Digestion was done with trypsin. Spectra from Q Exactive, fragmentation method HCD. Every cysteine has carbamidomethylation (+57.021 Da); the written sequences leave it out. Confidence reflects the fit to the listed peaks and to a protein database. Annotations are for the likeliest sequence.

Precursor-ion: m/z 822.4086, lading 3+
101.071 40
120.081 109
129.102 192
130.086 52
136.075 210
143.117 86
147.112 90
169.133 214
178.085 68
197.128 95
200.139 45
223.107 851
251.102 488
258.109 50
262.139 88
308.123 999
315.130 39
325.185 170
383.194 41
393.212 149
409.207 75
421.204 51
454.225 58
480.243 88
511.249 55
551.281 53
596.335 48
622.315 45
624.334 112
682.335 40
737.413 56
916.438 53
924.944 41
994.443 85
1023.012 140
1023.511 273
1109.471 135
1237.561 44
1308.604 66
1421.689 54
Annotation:
- y1 +K, 147.112
- y2 +D, 262.139
- y3 +F, 409.207
- y4 +A, 480.243
- y5 +A, 551.281
- y6 +A, 622.315
- y10, 994.443
- y11 +N[Deamidated], 1109.471
- y12 +K, 1237.561
- y13 +A, 1308.604
- y14 +I, 1421.689
- y18++, 924.944
- y20++ +PV, 1023.012
- b2 +SY, 251.102
- b3 +G, 308.123
- b4 +L, 421.204
- y1-H2O, 129.102
- y1-NH3, 130.086
- y18-NH3++, 916.438
- a2, 223.107
- a4, 393.212
- PV-CO internal, 169.133
- PV internal, 197.128
- AK internal, 200.139
- QE internal, 258.109
- QEG internal, 315.130
- PVQ internal, 325.185
- PVQE internal, 454.225
- PVQEG internal, 511.249
- PVQEGI internal, 624.334
- imm. Q, 101.071
- imm. F, 120.081
- imm. Y, 136.075
- y20++ isotope, 1023.511
Possible sequences:
1. SYGLPVQEGIIAKN[Deamidated]GDEAAAAFDK | 99%
Chemical formula: C109H169N27O38
Theoretical neutral mass: 2464.2122 Da
Mass error: -3.3 ppm
Matched intensity: 94%
Bonds covered: 15 of 23
Precursor neutral mass: 2464.204 Da
Order taken from the database: S1-Y2, P5-V6, Q7-I10, G15-A18